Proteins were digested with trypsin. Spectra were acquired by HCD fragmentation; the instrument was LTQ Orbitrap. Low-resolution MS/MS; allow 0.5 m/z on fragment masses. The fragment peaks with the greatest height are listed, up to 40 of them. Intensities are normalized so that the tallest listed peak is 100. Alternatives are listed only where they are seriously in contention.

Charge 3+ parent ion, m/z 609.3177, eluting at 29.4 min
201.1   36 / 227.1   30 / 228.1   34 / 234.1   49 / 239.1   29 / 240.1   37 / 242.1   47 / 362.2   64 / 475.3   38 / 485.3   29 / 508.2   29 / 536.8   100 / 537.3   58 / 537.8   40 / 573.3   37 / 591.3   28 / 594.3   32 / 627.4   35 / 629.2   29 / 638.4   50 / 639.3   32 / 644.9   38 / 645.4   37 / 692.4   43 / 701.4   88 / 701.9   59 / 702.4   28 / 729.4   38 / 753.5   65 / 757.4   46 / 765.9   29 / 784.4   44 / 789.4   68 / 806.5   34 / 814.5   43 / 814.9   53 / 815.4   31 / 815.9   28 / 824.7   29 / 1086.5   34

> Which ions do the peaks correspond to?
234.1 is y2, 362.2 is y3, 475.3 is y4, 638.4 is y5, 753.5 is y6, 1086.5 is y9, 729.4 is y12 2+, 242.1 is b3, 627.4 is b6, 537.3 is b10 2+, 591.3 is y10-H2O 2+

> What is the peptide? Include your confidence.
1. AAVQKELSDMDYLKSK (99%)

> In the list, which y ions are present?
y2, y3, y4, y5, y6, y9 and y12.

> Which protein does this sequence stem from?
Probable RNA-binding protein 19 (RBM19, Q9Y4C8), residues 199 to 214.